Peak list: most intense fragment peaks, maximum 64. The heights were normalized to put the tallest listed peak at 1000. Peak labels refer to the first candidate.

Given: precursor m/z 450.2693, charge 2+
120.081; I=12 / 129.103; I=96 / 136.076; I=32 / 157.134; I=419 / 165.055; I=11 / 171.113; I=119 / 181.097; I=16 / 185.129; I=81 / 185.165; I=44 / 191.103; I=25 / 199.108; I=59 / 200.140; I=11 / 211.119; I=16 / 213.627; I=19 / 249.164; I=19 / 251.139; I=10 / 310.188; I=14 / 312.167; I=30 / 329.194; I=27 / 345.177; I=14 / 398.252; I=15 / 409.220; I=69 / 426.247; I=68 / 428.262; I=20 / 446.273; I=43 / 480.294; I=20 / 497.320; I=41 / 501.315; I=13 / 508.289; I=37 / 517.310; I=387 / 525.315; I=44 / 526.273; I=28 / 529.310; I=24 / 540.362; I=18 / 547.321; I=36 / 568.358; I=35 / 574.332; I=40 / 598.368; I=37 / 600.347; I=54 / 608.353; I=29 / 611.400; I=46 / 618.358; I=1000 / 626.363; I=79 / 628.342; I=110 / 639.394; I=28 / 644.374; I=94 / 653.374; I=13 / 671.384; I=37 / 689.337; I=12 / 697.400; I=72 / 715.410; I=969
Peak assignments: 191.103 (y2+ +TA) | 446.273 (y4+ +RV) | 517.310 (y5+ +A) | 618.358 (y6+ +T) | 715.410 (y7+ +P) | 185.129 (b2+ +AL) | 428.262 (y4-H2O+) | 600.347 (y6-H2O+) | 697.400 (y7-H2O+) | 157.134 (a2+) | 171.113 (int. PT-CO) | 181.097 (int. PT-H2O) | 199.108 (int. PT) | 329.194 (int. TAR) | 426.247 (int. PTAR) | 525.315 (int. PTARV) | 626.363 (int. PTARVT)
Interpretation: ALPTARVTA (prob. 99%)
PTMs: none
Chemical formula: C39H70N12O12
Bonds covered: 5 of 8
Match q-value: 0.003
Protein match: Probable voltage-dependent anion-selective channel (vdac-1, Q21752)
Protein positions: 120-128
Observed mass: 898.524 Da

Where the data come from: The sample analysed here came from Caenorhabditis elegans. Recorded for this sample: strain: syp-4::ha(ie29); gfp::cosa-1(meIs8); genotype: HA-tagged SYP-4, GFP-tagged COSA-1; material: meiotic nuclei from germline; time: young adult (48 hours after L1); medium: peptone-enriched nematode growth medium with E. coli OP50; treatment: bait: anti-HA antibody (SYP-4::HA); extract: anti-HA immunoprecipitation, in-gel digestion. Cleaved with chymotrypsin.